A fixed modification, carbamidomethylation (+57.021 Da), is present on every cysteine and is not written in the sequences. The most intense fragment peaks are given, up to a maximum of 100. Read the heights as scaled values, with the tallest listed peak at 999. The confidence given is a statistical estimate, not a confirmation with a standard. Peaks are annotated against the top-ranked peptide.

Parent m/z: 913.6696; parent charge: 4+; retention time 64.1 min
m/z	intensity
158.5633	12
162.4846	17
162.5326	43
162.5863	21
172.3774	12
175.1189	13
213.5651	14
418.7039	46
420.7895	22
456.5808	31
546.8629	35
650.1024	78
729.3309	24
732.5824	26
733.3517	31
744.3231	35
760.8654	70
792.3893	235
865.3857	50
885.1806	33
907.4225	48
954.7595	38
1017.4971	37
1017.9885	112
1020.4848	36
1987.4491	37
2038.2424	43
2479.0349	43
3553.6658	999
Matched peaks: no assignments
Top candidate: no confident match

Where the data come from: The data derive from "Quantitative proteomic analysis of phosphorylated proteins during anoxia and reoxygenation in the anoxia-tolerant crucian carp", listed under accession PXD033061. The sample material stems from Carassius carassius. Conditions of this sample: material: brain; extract: phosphopeptides (TiO2 enrichment). Cleaved with trypsin. Note that the instrument was Q Exactive.